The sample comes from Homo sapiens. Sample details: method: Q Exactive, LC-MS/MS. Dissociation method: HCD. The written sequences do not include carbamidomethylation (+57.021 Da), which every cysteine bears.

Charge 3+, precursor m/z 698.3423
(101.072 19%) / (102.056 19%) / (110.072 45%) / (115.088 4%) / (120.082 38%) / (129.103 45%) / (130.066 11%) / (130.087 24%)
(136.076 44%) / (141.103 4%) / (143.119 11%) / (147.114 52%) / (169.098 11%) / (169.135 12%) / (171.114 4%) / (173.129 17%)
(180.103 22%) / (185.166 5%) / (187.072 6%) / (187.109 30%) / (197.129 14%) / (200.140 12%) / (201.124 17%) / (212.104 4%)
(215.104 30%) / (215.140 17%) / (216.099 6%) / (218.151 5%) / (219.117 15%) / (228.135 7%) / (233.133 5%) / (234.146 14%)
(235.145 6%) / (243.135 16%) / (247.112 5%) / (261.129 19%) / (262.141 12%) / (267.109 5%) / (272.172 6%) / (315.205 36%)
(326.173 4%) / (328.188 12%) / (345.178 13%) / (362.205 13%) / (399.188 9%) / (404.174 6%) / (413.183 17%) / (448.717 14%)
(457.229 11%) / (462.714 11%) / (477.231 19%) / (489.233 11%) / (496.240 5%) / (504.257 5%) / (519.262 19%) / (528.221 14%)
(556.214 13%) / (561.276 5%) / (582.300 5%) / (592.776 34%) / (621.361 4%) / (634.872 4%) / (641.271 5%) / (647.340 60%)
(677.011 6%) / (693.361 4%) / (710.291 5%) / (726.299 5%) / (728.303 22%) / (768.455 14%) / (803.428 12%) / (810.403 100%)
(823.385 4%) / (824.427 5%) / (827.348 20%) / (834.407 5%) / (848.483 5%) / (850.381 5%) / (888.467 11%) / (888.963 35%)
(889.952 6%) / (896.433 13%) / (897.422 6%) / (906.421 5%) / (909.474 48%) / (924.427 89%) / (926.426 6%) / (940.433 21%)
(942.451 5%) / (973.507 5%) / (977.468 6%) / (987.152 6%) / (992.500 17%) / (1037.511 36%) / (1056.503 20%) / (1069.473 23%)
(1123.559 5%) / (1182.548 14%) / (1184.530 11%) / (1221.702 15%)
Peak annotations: y1+ 147.114, y2+ 234.146, y3+ 362.205, y4+ 477.231, y6+ 647.340, y7+ 810.403, y8+ 909.474, y9+ 1056.503, b6+ 641.271, b7+ 728.303, b8++ 413.183, b9+ 924.427, b9++ 462.714, b10+ 1037.511, b10++ 519.262, b11++ 592.776, y1-H2O+ 129.103, y1-NH3+ 130.087, y3-NH3+ 345.178, b7-H2O+ 710.291, b8-H2O++ 404.174, b9-H2O+ 906.421, a9+ 896.433, prec-CH4SO+++ 677.011, int(GL-CO) 143.119, int(PV-CO) 169.135, int(GL) 171.114, int(AD) 187.072, int(PV) 197.129, int(QS) 216.099, int(M[Oxidation]V-CO) 219.117, int(LM[Oxidation]-CO) 233.133, int(M[Oxidation]V) 247.112, int(LM[Oxidation]) 261.129, int(DSPV) 399.188, imm(Q) 101.072, imm(H) 110.072, imm(Y) 136.076
Possible identities:
1) YGPHADSPVLM[Oxidation]VYGLDQSK	confident
Mods: oxidation on M11
Elemental formula: C93H141N23O30S
Calculated monoisotopic mass: 2091.9935 Da
Precursor error: +5.5 ppm
Explained intensity: 55%
Bonds covered: 12 of 18
Precursor neutral mass: 2092.005 Da
Order not shown by the fragments: Y1-D6, G14-L15